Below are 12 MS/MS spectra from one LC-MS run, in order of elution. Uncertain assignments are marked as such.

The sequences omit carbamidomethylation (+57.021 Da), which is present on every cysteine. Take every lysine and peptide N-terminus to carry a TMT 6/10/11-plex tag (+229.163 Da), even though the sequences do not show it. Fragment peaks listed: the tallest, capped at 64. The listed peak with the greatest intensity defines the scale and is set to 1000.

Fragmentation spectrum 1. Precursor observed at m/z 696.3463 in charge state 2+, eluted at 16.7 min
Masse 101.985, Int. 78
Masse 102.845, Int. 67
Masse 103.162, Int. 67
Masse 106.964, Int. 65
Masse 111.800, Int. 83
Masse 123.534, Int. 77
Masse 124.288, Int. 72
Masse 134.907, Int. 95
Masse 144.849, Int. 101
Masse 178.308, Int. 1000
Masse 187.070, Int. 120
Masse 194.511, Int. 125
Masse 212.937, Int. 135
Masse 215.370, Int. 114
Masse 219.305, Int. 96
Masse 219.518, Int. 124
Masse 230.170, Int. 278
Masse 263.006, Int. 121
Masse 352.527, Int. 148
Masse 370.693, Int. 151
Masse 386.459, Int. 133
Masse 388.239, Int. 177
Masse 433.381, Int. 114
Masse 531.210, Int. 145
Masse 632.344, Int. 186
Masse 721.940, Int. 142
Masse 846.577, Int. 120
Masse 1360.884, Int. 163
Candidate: no confident match

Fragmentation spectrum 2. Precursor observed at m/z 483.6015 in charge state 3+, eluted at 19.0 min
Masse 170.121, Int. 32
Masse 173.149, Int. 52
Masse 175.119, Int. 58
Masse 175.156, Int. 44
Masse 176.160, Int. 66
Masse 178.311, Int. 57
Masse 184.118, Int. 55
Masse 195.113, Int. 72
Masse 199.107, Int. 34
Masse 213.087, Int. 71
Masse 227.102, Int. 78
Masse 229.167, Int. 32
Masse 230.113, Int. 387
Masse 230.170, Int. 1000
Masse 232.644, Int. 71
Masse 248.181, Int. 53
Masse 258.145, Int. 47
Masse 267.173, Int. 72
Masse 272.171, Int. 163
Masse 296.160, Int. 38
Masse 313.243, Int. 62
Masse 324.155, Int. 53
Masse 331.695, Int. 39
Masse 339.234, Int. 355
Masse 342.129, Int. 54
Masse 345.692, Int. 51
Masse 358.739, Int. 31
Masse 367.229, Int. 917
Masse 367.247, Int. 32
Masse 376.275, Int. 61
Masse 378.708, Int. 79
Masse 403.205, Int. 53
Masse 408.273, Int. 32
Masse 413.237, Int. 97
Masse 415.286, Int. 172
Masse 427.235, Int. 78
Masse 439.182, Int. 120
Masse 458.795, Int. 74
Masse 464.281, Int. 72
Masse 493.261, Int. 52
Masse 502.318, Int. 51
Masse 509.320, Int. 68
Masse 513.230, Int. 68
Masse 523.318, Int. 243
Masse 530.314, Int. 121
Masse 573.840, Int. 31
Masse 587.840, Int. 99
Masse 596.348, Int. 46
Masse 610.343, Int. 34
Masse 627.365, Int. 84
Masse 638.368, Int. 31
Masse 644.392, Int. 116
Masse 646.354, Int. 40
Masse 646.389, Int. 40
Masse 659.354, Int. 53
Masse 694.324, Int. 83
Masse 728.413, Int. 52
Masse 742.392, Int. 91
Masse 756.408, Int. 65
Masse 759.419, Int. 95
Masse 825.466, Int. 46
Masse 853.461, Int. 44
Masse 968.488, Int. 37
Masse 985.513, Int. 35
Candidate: unknown

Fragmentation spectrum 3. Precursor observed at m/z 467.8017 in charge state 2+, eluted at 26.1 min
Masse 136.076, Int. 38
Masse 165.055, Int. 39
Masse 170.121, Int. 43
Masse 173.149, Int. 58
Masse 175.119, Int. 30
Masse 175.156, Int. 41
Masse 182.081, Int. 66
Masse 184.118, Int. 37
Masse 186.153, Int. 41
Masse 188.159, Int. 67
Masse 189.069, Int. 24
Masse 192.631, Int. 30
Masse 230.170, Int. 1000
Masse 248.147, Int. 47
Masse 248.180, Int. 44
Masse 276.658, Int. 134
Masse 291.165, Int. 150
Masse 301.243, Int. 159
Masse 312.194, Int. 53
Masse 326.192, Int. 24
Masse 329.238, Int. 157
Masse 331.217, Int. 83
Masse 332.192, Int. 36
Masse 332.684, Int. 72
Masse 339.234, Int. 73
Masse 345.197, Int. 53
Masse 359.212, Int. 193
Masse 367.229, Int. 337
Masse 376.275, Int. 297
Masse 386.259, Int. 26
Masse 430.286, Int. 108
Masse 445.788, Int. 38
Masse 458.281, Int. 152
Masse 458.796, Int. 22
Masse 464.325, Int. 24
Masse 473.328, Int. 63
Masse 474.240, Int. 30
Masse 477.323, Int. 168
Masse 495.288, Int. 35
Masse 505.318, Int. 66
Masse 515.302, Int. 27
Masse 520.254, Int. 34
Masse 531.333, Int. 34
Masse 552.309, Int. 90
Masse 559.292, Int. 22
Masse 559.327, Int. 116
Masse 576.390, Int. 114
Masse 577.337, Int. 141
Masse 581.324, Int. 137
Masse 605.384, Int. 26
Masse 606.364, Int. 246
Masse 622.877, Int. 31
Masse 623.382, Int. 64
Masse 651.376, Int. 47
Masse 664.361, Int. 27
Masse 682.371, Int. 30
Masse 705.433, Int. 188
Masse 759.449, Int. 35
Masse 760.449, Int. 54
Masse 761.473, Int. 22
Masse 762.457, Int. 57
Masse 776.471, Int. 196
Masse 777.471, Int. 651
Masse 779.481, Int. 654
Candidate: unknown

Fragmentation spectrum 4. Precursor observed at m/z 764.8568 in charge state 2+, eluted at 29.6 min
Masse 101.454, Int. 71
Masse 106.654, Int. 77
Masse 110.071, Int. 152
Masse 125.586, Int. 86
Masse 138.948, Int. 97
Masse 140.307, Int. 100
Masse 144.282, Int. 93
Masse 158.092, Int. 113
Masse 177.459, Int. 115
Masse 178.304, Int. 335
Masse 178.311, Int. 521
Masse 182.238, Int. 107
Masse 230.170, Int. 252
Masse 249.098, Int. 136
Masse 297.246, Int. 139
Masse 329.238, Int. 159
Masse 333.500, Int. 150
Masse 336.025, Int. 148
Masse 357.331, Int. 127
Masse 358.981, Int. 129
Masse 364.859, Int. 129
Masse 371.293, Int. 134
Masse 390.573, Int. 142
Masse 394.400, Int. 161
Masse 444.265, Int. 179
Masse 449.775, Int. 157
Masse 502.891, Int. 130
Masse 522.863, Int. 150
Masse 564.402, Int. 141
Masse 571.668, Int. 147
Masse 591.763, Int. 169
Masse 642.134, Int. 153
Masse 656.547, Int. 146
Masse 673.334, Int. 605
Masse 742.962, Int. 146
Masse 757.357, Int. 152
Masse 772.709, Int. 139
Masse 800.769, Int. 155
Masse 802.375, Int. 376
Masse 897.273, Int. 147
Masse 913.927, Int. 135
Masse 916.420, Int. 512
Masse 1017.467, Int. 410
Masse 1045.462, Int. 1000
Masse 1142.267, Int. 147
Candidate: unknown

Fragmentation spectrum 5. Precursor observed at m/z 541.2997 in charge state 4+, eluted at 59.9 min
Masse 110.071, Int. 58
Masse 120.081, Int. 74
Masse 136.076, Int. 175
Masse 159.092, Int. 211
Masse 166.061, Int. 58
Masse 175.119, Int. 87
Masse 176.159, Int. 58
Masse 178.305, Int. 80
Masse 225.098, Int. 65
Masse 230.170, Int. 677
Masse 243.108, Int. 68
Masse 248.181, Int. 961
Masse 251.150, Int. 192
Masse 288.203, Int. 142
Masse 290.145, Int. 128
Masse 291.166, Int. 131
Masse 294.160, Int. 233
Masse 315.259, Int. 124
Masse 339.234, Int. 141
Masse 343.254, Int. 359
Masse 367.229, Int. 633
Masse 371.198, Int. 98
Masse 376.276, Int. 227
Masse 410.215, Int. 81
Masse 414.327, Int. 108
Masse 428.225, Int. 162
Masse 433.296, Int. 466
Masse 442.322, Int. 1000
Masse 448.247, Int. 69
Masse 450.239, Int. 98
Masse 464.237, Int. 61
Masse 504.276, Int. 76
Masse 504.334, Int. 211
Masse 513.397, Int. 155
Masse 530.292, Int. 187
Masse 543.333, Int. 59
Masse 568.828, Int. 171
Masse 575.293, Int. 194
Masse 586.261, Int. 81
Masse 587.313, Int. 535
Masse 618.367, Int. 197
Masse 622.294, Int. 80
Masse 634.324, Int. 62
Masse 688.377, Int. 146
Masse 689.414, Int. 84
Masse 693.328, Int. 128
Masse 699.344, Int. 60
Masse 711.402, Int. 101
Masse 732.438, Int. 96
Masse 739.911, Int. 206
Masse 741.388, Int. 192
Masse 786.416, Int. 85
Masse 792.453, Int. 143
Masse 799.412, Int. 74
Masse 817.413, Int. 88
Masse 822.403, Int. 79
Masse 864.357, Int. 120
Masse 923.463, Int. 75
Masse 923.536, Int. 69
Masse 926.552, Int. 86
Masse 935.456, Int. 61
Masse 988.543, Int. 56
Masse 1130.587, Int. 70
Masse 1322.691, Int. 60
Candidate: none found

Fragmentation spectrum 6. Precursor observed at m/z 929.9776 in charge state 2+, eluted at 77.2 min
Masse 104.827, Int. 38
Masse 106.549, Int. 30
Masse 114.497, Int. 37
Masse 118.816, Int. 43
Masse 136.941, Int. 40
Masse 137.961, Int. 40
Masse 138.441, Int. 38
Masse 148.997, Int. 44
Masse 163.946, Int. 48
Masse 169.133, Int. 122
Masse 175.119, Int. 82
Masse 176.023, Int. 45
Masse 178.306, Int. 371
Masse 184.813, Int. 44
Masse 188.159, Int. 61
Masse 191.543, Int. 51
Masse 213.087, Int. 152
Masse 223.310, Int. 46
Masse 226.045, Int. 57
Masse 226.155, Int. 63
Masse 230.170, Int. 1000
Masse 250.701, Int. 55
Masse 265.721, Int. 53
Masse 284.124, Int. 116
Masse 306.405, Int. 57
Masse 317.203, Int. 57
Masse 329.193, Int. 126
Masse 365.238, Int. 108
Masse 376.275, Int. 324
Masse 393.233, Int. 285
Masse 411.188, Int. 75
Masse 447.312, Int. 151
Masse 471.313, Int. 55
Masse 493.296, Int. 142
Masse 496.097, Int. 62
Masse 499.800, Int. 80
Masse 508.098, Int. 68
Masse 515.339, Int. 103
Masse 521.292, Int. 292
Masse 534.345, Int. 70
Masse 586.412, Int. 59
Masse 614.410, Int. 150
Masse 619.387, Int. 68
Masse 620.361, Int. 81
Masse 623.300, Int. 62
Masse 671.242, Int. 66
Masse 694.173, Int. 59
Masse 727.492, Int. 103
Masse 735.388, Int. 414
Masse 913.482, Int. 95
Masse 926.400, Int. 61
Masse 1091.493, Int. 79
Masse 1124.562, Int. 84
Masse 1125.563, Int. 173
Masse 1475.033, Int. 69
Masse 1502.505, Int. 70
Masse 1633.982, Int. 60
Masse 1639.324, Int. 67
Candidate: YQVDPDACFSAK
Confidence: 70%
Could also be: something else 30%
Fragment matches:
* 230.17 = whole tag
* 284.12 = internal PDA
* 365.24 = a1
* 376.28 = y1
* 393.23 = b1
* 447.31 = y2
* 493.30 = a2
* 521.29 = b2
* 534.35 = y3
* 620.36 = b3
* 735.39 = b4
* 1124.56 = y8

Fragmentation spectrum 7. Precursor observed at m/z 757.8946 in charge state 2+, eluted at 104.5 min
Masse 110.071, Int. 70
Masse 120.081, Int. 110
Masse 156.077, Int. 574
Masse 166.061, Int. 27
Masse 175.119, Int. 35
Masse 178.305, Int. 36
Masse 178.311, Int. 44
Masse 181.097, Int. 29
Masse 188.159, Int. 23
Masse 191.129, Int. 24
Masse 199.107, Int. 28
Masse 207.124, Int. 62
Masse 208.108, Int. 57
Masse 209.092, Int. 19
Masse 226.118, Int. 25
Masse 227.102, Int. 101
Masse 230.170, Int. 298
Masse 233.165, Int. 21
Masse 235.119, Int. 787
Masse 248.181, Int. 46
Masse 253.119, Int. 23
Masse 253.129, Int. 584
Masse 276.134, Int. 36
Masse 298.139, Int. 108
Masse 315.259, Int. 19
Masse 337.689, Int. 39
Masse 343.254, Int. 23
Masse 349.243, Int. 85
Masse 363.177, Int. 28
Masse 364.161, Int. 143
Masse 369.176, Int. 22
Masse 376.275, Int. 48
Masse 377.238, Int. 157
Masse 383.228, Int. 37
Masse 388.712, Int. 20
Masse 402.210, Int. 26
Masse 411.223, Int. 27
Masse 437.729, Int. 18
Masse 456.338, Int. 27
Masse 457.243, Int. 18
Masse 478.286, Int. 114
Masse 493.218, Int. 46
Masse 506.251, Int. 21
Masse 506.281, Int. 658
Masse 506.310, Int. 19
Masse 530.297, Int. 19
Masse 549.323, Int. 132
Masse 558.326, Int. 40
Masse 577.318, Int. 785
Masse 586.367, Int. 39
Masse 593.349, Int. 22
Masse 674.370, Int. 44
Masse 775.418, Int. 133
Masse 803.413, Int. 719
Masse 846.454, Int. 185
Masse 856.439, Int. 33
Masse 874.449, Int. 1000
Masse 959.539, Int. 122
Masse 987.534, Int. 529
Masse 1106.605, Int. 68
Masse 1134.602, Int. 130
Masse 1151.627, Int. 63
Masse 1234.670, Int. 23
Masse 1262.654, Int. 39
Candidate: none found

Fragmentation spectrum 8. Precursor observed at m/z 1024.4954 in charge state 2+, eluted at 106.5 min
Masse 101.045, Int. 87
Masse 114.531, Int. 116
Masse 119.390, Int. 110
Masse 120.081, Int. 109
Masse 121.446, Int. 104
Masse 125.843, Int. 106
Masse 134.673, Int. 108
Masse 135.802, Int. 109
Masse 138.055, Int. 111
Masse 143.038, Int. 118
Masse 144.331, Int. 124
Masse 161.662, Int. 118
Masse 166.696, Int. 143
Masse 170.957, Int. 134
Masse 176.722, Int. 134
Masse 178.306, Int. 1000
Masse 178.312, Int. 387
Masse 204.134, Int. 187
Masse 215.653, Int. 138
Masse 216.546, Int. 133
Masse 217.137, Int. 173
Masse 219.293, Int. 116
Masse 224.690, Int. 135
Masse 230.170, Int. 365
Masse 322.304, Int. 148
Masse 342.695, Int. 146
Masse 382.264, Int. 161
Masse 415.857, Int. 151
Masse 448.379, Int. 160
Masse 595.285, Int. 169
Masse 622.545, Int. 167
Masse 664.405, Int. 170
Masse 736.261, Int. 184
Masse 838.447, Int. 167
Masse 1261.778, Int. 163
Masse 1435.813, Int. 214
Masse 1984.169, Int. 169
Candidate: not identified

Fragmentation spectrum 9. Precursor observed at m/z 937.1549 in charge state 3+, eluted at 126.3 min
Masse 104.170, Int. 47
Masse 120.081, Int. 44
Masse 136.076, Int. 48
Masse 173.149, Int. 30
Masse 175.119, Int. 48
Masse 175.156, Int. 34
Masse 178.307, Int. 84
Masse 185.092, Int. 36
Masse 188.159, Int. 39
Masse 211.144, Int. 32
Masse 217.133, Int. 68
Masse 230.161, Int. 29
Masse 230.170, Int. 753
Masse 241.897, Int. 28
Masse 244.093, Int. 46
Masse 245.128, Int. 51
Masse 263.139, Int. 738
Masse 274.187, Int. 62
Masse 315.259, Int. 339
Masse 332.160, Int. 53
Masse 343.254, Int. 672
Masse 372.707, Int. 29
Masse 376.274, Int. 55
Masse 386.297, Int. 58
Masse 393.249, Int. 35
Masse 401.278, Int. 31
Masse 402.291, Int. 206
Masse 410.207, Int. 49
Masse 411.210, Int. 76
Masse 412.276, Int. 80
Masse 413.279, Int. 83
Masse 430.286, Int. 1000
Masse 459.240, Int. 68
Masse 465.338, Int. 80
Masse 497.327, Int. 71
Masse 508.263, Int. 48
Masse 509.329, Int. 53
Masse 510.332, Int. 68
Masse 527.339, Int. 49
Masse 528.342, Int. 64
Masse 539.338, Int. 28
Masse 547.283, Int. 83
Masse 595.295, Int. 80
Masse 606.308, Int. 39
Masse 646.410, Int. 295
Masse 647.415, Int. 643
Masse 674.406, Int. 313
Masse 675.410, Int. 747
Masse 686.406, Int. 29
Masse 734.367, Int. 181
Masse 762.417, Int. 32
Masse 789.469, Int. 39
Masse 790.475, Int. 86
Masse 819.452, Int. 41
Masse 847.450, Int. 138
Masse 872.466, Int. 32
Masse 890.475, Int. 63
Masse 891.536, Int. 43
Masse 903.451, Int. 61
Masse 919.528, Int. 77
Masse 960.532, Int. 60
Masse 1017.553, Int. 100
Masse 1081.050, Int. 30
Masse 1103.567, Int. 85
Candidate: NDFQLIGIQDGYLSLLQDSGEVR
Confidence: 90%
Mass error: -2.4 ppm; Cleavages seen: 11 of 22; Protein match: Eukaryotic translation initiation factor 5A-1 (Eif5a, P63242); Protein positions: 87-109
Fragment matches:
* 120.08 = immonium F
* 136.08 = immonium Y
* 175.12 = y1
* 230.17 = whole tag
* 274.19 = y2
* 459.24 = b2
* 547.28 = y5
* 606.31 = b3
* 734.37 = b4
* 819.45 = a5
* 847.45 = b5
* 903.45 = y8
* 960.53 = b6
* 1017.55 = b7
* 1103.57 = y10

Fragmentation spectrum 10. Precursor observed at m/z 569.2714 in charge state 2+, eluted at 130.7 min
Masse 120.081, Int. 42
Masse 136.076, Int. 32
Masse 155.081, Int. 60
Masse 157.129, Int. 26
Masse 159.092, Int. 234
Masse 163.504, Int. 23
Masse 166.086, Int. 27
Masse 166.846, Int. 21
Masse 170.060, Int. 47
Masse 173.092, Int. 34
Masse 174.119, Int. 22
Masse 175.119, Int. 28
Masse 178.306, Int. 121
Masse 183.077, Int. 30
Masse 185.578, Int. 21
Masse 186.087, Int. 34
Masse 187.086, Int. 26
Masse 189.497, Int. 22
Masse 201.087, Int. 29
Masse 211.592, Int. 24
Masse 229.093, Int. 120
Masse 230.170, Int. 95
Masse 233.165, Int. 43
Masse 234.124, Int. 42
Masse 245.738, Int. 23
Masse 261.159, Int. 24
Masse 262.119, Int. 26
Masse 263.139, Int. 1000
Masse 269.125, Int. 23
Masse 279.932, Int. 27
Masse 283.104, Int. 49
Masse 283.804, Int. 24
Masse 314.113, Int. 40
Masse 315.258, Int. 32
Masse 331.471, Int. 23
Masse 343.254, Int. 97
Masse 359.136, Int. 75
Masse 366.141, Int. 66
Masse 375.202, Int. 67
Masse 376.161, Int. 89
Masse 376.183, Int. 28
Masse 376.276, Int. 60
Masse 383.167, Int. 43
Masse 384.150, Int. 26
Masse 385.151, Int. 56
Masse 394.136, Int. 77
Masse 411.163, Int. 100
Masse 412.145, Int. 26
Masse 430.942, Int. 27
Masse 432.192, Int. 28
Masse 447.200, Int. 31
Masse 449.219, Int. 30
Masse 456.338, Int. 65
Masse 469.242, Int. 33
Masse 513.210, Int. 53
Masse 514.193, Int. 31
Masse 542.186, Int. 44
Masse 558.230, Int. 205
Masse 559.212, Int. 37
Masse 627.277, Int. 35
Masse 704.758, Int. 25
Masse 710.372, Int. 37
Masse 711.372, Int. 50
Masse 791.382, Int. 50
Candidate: not identified

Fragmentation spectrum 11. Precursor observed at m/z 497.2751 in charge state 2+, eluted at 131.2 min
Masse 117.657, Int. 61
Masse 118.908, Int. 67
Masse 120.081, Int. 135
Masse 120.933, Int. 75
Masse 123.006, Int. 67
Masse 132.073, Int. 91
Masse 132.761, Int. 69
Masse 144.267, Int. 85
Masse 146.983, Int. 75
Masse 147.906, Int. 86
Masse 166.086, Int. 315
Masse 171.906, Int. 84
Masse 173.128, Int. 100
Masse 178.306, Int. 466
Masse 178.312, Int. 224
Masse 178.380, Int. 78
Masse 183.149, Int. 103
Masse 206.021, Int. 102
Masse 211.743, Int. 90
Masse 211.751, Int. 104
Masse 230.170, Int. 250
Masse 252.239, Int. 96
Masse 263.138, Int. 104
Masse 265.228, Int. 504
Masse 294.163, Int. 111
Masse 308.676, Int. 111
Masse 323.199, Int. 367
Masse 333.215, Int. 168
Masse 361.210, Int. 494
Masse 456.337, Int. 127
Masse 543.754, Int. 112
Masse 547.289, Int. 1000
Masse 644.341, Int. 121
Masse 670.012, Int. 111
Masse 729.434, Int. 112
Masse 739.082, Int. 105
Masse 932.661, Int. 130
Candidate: unidentified

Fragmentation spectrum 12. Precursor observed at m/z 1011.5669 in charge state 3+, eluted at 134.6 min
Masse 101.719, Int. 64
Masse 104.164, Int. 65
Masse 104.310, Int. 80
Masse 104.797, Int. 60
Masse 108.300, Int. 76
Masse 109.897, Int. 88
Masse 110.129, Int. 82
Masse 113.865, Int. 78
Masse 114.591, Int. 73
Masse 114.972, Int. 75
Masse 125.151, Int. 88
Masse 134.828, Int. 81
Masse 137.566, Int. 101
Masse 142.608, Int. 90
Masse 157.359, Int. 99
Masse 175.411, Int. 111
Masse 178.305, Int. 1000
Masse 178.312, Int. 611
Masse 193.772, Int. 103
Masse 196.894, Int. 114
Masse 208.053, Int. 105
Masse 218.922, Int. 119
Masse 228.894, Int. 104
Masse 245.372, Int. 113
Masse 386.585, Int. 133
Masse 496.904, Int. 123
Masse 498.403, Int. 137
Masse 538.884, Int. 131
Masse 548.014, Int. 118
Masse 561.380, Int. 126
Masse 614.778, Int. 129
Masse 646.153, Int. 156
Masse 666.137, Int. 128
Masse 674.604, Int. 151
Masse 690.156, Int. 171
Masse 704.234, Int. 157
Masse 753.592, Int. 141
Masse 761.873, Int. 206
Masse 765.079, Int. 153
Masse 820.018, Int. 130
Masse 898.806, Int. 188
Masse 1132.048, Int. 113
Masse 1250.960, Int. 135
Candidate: none found

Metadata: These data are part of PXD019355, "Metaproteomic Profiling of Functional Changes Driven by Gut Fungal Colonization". Organism: Mus musculus. Gnotobiotic mice were colonized with a bacterial consortium, a fungal consortium, both, or kept germ-free to study how gut fungi change the host proteome. Jejunal tissue was analysed with TMT 6-plex labelling, with several samples mixed in each run. The sample: material: jejunal tissue. Proteolysis: trypsin. Peptides were fragmented with HCD and the spectra were recorded on Orbitrap Fusion Lumos.